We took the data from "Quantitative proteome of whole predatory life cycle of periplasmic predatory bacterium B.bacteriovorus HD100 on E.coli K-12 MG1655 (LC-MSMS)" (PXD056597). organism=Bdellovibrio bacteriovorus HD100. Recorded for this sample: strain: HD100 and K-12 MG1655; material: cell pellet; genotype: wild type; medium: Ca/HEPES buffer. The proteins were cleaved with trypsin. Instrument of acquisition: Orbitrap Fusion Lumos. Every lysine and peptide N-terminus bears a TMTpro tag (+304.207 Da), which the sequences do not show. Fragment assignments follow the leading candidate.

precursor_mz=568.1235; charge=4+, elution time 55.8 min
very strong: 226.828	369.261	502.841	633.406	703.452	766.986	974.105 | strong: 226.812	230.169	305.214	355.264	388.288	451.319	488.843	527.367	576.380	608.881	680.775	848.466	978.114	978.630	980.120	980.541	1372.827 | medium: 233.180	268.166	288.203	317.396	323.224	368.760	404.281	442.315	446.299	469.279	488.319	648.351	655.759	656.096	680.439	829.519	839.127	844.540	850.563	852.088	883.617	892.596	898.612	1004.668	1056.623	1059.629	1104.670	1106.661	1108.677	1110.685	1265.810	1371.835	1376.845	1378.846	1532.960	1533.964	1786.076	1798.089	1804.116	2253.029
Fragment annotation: int(PGL) (268.17), tag ion (305.21), b1²⁺ (369.26), y2²⁺ (442.32), b3²⁺ (446.30), y1 (451.32), b4²⁺ (502.84), y4²⁺ (527.37), b6²⁺ (608.88), y6²⁺ (633.41), y9²⁺ (766.99), y2 (883.62), b4 (1004.67), y6 (1265.81), y9 (1532.96), y9+i (1533.96)
ID: KPGLPDAVKK (very high)
Modified residues: only the fixed ones; Chemical formula: C80[13C]28H185N17[15N]8O25; Precursor error: -1.2 ppm; Bonds covered: 6 of 9; Residues whose order the peaks leave open: P2-G3, P5-D6, A7-V8